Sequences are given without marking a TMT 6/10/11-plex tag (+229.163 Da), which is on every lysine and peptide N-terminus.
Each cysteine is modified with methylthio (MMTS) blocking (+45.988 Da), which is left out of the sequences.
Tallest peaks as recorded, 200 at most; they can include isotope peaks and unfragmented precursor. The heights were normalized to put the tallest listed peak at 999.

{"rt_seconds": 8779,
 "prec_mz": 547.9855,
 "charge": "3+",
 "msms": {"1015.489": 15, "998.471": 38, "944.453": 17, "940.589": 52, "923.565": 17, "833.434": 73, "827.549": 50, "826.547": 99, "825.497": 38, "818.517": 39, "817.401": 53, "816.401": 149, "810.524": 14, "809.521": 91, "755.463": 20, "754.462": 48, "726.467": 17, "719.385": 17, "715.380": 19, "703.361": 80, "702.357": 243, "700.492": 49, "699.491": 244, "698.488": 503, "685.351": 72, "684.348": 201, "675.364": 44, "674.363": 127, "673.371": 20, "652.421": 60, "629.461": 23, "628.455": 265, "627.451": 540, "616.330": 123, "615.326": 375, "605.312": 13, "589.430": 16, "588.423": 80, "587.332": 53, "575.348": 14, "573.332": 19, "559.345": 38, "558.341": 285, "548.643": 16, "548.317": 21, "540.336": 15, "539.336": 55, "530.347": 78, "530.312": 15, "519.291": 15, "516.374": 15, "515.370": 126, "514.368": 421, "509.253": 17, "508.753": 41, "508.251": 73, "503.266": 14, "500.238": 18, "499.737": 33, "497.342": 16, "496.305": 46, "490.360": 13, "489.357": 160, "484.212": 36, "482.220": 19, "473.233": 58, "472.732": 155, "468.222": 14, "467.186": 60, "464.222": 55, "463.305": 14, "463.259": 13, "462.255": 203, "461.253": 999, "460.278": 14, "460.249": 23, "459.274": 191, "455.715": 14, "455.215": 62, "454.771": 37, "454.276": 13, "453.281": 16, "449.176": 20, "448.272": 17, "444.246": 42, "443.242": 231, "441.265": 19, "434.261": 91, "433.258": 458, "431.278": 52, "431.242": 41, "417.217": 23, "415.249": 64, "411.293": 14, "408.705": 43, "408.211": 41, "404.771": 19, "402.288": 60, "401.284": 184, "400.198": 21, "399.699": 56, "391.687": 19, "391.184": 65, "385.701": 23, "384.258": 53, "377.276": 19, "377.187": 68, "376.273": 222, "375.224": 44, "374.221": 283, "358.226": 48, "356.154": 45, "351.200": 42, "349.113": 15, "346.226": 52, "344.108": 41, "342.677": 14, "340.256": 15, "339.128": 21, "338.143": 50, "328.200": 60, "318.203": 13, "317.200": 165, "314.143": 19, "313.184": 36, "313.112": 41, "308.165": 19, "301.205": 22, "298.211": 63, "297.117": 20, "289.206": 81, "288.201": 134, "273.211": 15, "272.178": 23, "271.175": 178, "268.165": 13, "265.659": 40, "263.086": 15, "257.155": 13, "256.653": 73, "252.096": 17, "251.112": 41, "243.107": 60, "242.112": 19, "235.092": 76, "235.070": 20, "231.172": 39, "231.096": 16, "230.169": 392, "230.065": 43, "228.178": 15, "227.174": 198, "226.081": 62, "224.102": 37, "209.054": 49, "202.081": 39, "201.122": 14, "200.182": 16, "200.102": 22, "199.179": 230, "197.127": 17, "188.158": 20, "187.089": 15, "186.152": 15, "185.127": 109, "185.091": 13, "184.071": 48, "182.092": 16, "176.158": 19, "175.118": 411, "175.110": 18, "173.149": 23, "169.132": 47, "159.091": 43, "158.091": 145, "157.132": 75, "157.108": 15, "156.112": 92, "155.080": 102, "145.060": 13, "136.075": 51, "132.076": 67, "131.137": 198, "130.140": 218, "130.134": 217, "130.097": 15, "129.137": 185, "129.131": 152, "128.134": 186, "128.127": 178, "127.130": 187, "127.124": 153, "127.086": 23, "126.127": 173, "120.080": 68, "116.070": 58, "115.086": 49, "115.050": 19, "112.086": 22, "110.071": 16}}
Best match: SGSPGSNQALLLLR, secure, 99%
PTMs: only the fixed ones; Chemical formula: C68[13C]4H125N20[15N]O22; Error: -4.0 ppm; Explained intensity: 71%; Bond coverage: 12 of 13; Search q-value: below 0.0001; Residues the ladder does not order: P4-G5
Peak labels: 112.086 imm(R-NH3), 126.127 reporter, 127.086 internal-PG-CO, 127.124 reporter, 127.130 reporter, 128.127 reporter, 128.134 reporter, 129.131 reporter, 129.137 reporter, 130.134 reporter, 130.140 reporter, 131.137 reporter, 145.060 internal-GS, 155.080 internal-PG, 157.108 y1-H2O, 157.132 internal-AL-CO, 158.091 y1-NH3, 175.118 y1, 184.071 internal-SN-H2O, 185.091 internal-SP, 185.127 internal-AL, 199.179 internal-LL-CO, 200.102 internal-QA, 200.182 internal-LL-CO isotope, 202.081 internal-SN, 224.102 internal-GSP-H2O, 227.174 internal-LL, 228.178 internal-LL isotope, 230.169 cleaved tag, 231.172 cleaved tag isotope, 242.112 internal-GSP, 243.107 internal-NQ, 271.175 y2-NH3, 272.178 y2-NH3 isotope, 288.201 y2, 298.211 internal-ALL, 313.184 internal-QAL, 314.143 internal-NQA, 317.200 b1, 318.203 b1 isotope, 340.256 internal-LLL, 346.226 a2, 356.154 internal-PGSN, 374.221 b2, 375.224 b2 isotope, 384.258 y3-NH3, 401.284 y3, 402.288 y3 isotope, 411.293 internal-ALLL, 433.258 a3, 434.261 a3 isotope, 443.242 b3-H2O, 444.246 b3-H2O isotope, 461.253 b3, 462.255 b3 isotope, 463.259 b3 2nd isotope, 484.212 internal-PGSNQ, 497.342 y4-NH3, 514.368 y4, 515.370 y4 isotope, 516.374 y4 2nd isotope, 587.332 a5, 615.326 b5, 616.330 b5 isotope, 627.451 y5, 628.455 y5 isotope, 629.461 y5 2nd isotope, 674.363 a6, 675.364 a6 isotope, 684.348 b6-H2O, 685.351 b6-H2O isotope, 698.488 y6, 699.491 y6 isotope, 700.492 y6 2nd isotope, 702.357 b6, 703.361 b6 isotope, 809.521 y7-NH3, 810.524 y7-NH3 isotope, 816.401 b7, 817.401 b7 isotope, 826.547 y7, 827.549 y7 isotope, 923.565 y8-NH3, 940.589 y8, 944.453 b8, 998.471 b9-NH3, 1015.489 b9

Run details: Organisms in this study: Mus musculus and Rattus norvegicus. Protease used: trypsin. Acquisition was done on Q Exactive HF.